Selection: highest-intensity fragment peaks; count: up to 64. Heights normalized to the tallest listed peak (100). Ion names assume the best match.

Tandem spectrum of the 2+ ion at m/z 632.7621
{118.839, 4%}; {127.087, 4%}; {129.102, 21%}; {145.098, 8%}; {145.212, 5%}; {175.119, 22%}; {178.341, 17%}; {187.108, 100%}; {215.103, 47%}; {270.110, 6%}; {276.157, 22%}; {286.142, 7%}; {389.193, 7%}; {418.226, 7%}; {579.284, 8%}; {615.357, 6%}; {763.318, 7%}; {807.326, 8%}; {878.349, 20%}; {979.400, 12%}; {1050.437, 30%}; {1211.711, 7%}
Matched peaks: a2 187.108 | b2 215.103 | y2 276.157 | b3 286.142 | y4 418.226 | y7 763.318 | y8 878.349 | y9 979.400 | y10 1050.437
Best hit: DVATDDDDAAKE
Probability: 0.99
Competing matches: none
Molecular formula: C49H77N13O26 | Monoisotopic mass: 1263.5103 Da | Backbone bonds with an ion: 6 of 11 | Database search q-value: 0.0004

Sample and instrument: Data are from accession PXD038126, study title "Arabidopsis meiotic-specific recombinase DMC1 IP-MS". The specimen is from Arabidopsis thaliana. Anti-FLAG immunoprecipitation; reduction with DTT, acrylamide alkylation, FASP trypsin digestion; nanoLC (EASY-nLC 1200, C18) coupled to Orbitrap Fusion Lumos, HCD data-dependent MS/MS; Proteome Discoverer/Mascot search with lysine ubiquitination. The sample: treatment: anti-FLAG immunoprecipitation. Peptides were generated by digestion with trypsin. Spectra from Orbitrap Fusion Lumos, fragmentation method HCD.